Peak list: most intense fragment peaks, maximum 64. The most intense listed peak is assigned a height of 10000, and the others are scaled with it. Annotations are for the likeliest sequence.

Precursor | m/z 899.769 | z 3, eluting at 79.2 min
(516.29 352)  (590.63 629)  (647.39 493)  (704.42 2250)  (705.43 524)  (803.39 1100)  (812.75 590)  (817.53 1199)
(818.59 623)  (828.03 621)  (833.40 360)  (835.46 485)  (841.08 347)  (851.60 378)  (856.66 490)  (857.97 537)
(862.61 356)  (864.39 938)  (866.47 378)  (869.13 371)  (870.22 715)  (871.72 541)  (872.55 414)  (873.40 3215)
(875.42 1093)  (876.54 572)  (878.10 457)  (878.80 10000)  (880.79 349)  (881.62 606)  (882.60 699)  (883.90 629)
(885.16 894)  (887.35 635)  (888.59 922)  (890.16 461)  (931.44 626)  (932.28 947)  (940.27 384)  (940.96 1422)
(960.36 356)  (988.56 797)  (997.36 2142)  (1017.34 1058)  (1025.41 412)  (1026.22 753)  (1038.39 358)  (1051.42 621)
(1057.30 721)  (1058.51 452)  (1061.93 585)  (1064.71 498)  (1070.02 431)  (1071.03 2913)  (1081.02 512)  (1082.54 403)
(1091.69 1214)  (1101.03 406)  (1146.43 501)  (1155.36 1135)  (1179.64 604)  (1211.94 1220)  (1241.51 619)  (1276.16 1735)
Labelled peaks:
  516.29 y4
  647.39 y5
  704.42 y6
  705.43 y6 isotope
  817.53 y7
  818.59 y7 isotope
  833.40 b7-H2O
  841.08 b14²⁺
  888.59 y8
  940.96 b16²⁺
  997.36 b17²⁺
  1017.34 y9 or b18-H2O²⁺
  1091.69 b19²⁺
  1155.36 b20²⁺
  1211.94 b21²⁺
Likeliest peptide: EFEMSNLQSKIEDEQ(deam)ALGMQLQK - uncertain, 40%; else EFEMSNLQ(deam)SKIEDEQALGMQLQK - outside chance, 25%; else EFEMSNLQSKIEDEQALGMQLQK picked at isotope +1 - outside chance, 10%; else EFEMSN(deam)LQSKIEDEQALGMQLQK - outside chance, 10%
Precursor neutral mass: 2696.285 Da

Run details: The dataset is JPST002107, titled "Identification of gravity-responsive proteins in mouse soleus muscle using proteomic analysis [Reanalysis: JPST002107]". Derived from Mus musculus. enzyme=trypsin. Peptides were fragmented with CID and the spectra were recorded on LTQ Orbitrap Elite. Fragment masses are of low resolution, good to about 0.5 m/z.